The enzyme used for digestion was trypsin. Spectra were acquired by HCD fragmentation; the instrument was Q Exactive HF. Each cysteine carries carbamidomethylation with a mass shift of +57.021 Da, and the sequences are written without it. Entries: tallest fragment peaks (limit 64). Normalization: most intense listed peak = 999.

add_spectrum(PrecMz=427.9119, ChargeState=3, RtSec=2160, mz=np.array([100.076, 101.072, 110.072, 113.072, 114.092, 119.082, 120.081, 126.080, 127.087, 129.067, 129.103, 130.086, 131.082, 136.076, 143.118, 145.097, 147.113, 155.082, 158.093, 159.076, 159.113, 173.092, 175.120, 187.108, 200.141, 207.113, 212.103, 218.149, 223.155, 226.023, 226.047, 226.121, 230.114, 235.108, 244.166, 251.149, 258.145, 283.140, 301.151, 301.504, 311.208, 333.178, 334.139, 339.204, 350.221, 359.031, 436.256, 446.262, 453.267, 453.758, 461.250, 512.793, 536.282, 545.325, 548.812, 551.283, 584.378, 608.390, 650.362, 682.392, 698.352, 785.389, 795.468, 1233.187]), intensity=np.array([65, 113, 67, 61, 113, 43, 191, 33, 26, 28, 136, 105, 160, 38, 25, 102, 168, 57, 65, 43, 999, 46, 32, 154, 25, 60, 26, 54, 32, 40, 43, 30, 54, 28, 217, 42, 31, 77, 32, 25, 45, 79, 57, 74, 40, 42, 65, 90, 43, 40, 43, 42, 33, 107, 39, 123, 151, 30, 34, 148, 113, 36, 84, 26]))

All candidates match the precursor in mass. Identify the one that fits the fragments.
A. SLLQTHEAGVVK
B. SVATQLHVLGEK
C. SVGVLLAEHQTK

B (SVATQLHVLGEK). The b and y ions that match come to 1 for A, 9 for B and 3 for C.

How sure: 0.99
What each peak is:
159.113: a2
147.113: y1
187.108: b2
682.392: y6
129.103: y1-H2O
101.072: Q immonium
545.325: y5
130.086: y1-NH3
145.097: internal AT-CO
446.262: y4
795.468: y7
333.178: y3
283.140: internal ATQ-H2O
110.072: H immonium
155.082: internal AT-H2O
230.114: internal TQ
173.092: internal AT
453.267: y8-H2O^2+
251.149: internal LH
512.793: y9^2+
350.221: internal LHV
453.758: y8-NH3^2+
301.151: internal ATQ
223.155: internal LH-CO
258.145: b3
212.103: internal TQ-H2O